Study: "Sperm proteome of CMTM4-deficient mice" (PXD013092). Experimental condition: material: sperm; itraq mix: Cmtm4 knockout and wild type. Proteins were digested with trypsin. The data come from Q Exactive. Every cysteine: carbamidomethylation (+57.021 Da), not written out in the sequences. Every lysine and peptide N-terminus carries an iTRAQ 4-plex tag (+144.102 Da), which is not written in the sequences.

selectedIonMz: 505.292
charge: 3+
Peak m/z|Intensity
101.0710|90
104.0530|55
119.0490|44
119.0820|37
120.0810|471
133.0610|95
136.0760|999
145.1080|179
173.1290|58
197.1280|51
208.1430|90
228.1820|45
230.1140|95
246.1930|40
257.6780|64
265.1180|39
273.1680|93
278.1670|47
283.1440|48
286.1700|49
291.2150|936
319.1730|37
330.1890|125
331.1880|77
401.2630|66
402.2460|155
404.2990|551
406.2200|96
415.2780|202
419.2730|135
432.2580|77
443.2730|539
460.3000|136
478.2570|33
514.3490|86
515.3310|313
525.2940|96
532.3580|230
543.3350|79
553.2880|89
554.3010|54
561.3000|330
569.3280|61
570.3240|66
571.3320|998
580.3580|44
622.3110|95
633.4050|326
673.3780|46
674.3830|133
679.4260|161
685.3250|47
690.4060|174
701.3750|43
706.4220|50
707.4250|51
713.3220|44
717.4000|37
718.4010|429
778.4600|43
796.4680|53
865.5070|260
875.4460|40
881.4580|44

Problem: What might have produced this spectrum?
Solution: QGIQFYTQLK, 99%

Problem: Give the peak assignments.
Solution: 291.2150: y1 | 404.2990: y2 | 532.3580: y3 | 633.4050: y4 | 796.4680: y5 | 273.1680: b1 | 330.1890: b2 | 443.2730: b3 | 571.3320: b4 | 718.4010: b5 | 881.4580: b6 | 514.3490: y3-H2O | 515.3310: y3-NH3 | 778.4600: y5-H2O | 554.3010: b4-NH3 | 701.3750: b5-NH3 | 415.2780: a3 | 543.3350: a4 | 690.4060: a5 | 230.1140: internal TQ | 265.1180: internal YT | 101.0710: imm. Q | 120.0810: imm. F | 136.0760: imm. Y | 145.1080: tag ion

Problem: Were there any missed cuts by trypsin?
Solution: No, none.